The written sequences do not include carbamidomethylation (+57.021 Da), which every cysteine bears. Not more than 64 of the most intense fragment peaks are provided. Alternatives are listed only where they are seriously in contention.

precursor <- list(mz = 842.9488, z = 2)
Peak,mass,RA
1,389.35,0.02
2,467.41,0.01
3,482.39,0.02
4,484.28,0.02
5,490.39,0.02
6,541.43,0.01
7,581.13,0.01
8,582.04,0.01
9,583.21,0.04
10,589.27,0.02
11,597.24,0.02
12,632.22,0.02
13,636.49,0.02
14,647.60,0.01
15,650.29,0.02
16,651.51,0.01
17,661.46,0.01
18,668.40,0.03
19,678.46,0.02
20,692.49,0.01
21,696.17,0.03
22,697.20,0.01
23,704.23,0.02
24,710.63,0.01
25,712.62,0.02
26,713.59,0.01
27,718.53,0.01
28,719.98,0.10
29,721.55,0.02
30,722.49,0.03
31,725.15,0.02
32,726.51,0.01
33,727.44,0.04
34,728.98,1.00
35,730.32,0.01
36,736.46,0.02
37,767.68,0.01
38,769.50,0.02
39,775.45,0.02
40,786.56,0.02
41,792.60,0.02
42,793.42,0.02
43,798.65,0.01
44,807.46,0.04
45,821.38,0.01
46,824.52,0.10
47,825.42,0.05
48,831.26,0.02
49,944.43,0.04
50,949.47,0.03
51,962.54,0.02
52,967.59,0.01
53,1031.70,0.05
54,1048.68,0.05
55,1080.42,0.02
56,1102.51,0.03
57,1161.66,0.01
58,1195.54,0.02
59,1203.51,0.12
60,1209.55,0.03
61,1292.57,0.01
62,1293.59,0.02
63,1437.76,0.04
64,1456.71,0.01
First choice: LDPGVTASHAFVLETK [confident]
Modifications: none
Molecular formula: C76H121N19O24
Precursor mass error: -0.1 ppm
Intensity explained: 55%
Cleavages seen: 9 of 15
Order not fixed by the main ion series: P3-V5, F11-E14, T15-K16
Labelled peaks:
y6 736.46
y7 807.46
y8 944.43
y9 1031.70
y10 1102.51
y11 1203.51
y14²⁺ 728.98
y15²⁺ 786.56
b6 583.21
b10 949.47
b14 1437.76

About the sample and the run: Sampled organism(s): Oryza sativa. Conditions of this sample: material: undifferentiated cultured cells; extract: tryptic digest. Enzyme used for proteolysis: trypsin. These spectra were measured on LTQ Orbitrap. Fragment tolerance: 0.5 m/z.